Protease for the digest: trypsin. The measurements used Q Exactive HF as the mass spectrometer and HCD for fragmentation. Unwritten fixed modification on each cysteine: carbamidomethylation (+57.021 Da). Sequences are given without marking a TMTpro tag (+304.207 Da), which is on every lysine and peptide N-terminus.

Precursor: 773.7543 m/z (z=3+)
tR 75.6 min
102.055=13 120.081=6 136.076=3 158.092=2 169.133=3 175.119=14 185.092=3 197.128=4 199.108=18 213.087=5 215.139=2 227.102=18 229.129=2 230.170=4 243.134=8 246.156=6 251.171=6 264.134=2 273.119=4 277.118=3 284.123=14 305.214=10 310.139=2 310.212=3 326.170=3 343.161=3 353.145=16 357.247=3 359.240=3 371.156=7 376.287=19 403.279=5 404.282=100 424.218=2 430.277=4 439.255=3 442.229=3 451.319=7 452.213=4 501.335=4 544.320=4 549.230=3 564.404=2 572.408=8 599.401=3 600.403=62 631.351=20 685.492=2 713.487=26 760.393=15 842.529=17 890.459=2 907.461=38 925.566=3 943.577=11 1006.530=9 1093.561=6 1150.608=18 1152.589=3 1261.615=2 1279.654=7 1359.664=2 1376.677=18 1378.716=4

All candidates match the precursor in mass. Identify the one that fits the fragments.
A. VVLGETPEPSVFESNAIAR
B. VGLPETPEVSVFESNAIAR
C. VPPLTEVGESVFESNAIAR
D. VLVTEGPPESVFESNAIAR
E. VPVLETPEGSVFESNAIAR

Option: E; peptide: VPVLETPEGSVFESNAIAR.

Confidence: 99%
Peaks accounted for: 102.055 = Imm-E, 120.081 = Imm-F, 158.092 = y(1)-NH3, 169.133 = internal PV-CO, 175.119 = y(1), 197.128 = internal PV, 199.108 = internal TP, 215.139 = internal LE-CO, 227.102 = internal PE, 229.129 = y(2)-NH3, 243.134 = internal LE, 246.156 = y(2), 273.119 = internal SNA, 277.118 = internal FE, 284.123 = internal PEG, 305.214 = tag ion, 310.212 = internal PVL, 359.240 = y(3), 371.156 = internal PEGS, 376.287 = a(1), 404.282 = b(1), 430.277 = y(4), 439.255 = internal PVLE, 501.335 = b(2), 544.320 = y(5), 572.408 = a(3), 600.403 = b(3), 631.351 = y(6), 685.492 = a(4), 713.487 = b(4), 760.393 = y(7), 842.529 = b(5), 907.461 = y(8), 925.566 = b(6)-H2O, 943.577 = b(6), 1006.530 = y(9), 1093.561 = y(10), 1261.615 = y(12)-H2O, 1376.677 = y(13)